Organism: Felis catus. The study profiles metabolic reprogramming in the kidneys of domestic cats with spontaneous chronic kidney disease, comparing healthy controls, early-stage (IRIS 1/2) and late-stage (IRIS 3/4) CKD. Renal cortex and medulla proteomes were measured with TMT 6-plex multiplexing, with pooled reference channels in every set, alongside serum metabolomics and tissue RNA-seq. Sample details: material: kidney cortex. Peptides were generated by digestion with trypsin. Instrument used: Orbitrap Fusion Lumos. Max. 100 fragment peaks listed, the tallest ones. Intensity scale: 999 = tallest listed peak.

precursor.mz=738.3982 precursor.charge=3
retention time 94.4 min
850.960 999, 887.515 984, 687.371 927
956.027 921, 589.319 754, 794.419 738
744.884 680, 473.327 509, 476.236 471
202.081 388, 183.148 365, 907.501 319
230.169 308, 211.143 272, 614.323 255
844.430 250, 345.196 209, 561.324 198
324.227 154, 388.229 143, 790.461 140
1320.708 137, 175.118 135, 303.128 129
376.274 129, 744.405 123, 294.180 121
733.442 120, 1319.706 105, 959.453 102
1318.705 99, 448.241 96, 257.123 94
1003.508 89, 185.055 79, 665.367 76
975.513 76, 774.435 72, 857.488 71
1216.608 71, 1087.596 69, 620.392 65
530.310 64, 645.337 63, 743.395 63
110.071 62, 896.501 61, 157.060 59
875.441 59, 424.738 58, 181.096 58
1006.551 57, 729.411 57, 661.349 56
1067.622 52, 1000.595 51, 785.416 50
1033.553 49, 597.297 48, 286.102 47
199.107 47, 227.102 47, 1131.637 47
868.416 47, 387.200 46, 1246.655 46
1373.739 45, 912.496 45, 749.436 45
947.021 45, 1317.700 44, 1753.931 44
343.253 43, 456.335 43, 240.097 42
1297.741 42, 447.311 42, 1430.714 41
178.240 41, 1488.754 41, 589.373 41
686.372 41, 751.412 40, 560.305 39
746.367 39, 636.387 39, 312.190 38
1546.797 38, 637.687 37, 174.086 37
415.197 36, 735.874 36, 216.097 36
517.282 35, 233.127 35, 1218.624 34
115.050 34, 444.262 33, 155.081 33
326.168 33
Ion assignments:
  175.118 y1+ +R
  388.229 y3+ +VN
  614.323 y5+ +PE
  844.430 y7+ +VM
  959.453 y8+ +D
  1373.739 y10+ +GK[TMT6plex]
  687.371 y10++
  1488.754 y11+ +D
  744.884 y11++
  794.419 y12++ +V
  850.960 y13++ +L
  907.501 y14++ +I
  956.027 y15++ +P
  637.687 y15+++
  1006.551 y16++ +T
  202.081 b2+ +SN
  303.128 b3+ +T
  597.297 y5-NH3+
  735.874 y11-H2O++
  785.416 y12-H2O++
  947.021 y15-H2O++
  185.055 b2-NH3+
  286.102 b3-NH3+
  174.086 a2+
  181.096 internal-TP-H2O
  183.148 internal-PI-CO
  199.107 internal-TP
  211.143 internal-PI
  216.097 internal-NT
  227.102 internal-PE
  294.180 internal-TPI-H2O
  312.190 internal-TPI
  324.227 internal-PIL
  326.168 internal-PEV
  530.310 internal-DGK[TMT6plex]
  645.337 internal-DGK[TMT6plex]D
  230.169 tag ion
Proposed peptides:
1. SNTPILVDGK[TMT6plex]DVMPEVNR (99%)
Error: +0.1 ppm
Matched intensity: 55%
Cleavages seen: 12 of 17
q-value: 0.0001
Source protein: Glucose-6-phosphate isomerase (GPI, A0ABI7XMM7)
Taxon: Felis catus
Neutral mass: 2212.173 Da
Stretches of unproven order: S1-N2, G9-K10, V12-M13, P14-E15, V16-N17